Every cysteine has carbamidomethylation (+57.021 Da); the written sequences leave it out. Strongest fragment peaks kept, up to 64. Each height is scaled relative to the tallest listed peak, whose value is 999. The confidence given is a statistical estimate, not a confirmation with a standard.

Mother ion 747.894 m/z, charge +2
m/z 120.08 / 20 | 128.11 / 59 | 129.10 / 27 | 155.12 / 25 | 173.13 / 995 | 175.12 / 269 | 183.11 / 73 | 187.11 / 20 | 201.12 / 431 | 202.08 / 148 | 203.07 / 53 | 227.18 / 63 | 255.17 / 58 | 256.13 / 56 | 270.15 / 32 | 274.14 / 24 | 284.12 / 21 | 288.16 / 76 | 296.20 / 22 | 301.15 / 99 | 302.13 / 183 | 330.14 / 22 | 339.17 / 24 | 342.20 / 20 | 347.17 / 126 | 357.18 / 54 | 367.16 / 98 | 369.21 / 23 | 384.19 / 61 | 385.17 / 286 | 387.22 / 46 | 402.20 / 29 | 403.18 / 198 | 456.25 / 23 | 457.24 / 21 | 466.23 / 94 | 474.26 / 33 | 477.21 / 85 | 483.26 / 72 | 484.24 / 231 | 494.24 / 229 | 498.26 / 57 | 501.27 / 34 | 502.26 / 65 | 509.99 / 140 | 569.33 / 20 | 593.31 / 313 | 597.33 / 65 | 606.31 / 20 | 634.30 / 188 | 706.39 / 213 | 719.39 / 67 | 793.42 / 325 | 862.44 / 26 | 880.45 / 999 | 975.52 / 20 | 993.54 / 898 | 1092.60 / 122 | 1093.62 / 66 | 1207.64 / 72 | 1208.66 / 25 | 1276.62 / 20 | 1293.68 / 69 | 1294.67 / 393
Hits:
#1 TVSN(deam)VISSIVFGDR 99%
Molecular formula: C65H107N17O23
Calculated mass: 1493.7726 Da
Intensity explained: 79%
Cleavages seen: 11 of 13
Assignments: Imm-F (120.08); a2 (173.13); y1 (175.12); b2-H2O (183.11); int(VS) (187.11); b2 (201.12); int(SN(deam)) (203.07); b3-H2O (270.15); int(VSN(deam)-H2O) (284.12); b3 (288.16); int(VSN(deam)) (302.13); y3-NH3 (330.14); y3 (347.17); b4-H2O (385.17); b4 (403.18); a5 (474.26); y4-NH3 (477.21); b5-H2O (484.24); y4 (494.24); b5 (502.26); y5 (593.31); b6-H2O (597.33); y6 (706.39); y7 (793.42); y8-H2O (862.44); y8 (880.45); y9-H2O (975.52); y9 (993.54); y10 (1092.60); y11 (1207.64); y12 (1294.67)

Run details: The origin of the sample is Homo sapiens. Digestion of the proteins employed trypsin. Fragmentation by HCD.